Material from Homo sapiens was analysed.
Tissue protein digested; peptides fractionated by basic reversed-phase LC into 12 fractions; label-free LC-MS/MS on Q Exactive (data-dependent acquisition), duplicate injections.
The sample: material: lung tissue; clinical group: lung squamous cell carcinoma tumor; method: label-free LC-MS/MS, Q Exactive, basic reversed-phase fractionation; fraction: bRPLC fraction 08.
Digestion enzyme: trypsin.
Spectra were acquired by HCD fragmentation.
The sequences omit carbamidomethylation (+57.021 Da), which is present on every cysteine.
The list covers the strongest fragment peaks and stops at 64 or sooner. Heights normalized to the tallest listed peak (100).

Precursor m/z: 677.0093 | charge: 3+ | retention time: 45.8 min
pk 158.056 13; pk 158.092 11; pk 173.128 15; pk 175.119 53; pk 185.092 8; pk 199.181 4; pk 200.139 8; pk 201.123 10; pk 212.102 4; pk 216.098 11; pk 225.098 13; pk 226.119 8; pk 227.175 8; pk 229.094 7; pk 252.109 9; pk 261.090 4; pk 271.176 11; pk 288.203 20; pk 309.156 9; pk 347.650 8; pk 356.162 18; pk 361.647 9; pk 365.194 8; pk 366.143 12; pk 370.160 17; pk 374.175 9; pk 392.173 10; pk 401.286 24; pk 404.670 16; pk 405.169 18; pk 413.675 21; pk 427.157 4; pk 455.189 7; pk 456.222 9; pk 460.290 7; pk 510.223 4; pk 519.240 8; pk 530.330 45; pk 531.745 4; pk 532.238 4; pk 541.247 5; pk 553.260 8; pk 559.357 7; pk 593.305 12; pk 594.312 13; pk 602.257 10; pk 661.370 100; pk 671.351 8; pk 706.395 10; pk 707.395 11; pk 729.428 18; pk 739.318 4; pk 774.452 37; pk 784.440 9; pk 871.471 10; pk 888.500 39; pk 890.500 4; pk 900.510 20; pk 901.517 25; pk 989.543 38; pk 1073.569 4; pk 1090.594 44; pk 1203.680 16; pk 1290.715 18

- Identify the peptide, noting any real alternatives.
  [Carbamyl]-NNKDSHSLTTNIMEILR (confident, 99%)

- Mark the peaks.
  y1	175.119
y2	288.203
y3	401.286
y4	530.330
y5	661.370
y6	774.452
y7	888.500
y8	989.543
y9	1090.594
y10	1203.680
y11	1290.715
b1	158.056
b5	602.257
b6	739.318
b6 2+	370.160
b7 2+	413.675
y1-NH3	158.092
y2-NH3	271.176
y7-NH3	871.471
y9-NH3	1073.569
b6-NH3 2+	361.647
b7-H2O 2+	404.670
internal SL-CO	173.128
internal IL-CO	199.181
internal SL	201.123
internal TN	216.098
internal SH	225.098
internal IL	227.175
internal ME	261.090
internal IME-H2O	356.162
internal IME	374.175
internal DSHS	427.157

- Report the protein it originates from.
  Fibrinogen alpha chain (FGA, P02671), residues 98 to 114.

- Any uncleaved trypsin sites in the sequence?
  1 skipped, after K3.

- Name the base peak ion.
  The peak at m/z 661.370 belongs to y5, i.e. the last 5 residues (MEILR), charge 1+.